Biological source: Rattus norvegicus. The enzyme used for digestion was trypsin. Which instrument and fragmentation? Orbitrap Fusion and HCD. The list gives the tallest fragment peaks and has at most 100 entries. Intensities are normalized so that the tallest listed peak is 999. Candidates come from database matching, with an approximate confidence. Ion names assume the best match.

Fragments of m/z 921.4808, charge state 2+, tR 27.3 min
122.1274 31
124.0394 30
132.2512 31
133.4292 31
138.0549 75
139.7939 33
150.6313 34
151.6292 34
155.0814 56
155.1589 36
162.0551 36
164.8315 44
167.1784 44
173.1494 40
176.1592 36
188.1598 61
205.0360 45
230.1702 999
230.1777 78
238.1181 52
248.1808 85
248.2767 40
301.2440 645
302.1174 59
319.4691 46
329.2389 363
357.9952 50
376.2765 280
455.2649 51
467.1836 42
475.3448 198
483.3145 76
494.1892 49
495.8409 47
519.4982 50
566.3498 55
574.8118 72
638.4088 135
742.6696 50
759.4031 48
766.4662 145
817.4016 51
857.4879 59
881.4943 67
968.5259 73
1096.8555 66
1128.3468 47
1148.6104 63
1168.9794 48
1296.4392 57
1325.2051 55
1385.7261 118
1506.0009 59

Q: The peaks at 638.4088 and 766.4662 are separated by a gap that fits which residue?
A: The match is glutamine (Q): gap 128.0574, residue mass 128.0586.

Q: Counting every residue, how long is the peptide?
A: Its length is 12 residues.

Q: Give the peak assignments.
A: y1+ = 376.2765, y2+ = 475.3448, y3+ = 638.4088, y4+ = 766.4662, y5+ = 881.4943, y6+ = 968.5259, b1+ = 329.2389, b3+ = 483.3145, y8-CH4SO+ = 1148.6104, b4-CH4SO+ = 566.3498, a1+ = 301.2440, internal PGM(ox) = 302.1174, internal SDQY = 494.1892, tag ion = 230.1702

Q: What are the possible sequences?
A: (tmt)-VPGM(ox)PM(ox)SDQYVK(tmt), secure, 99%

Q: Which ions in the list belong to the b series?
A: b1 and b3.

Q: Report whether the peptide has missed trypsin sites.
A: Zero.

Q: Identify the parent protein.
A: AP-3 complex subunit delta-1 (Ap3d1, F7F0K5), residues 715 to 726.

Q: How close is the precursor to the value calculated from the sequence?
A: The theoretical value, m/z 921.4807, yields a relative error of +0.1 ppm.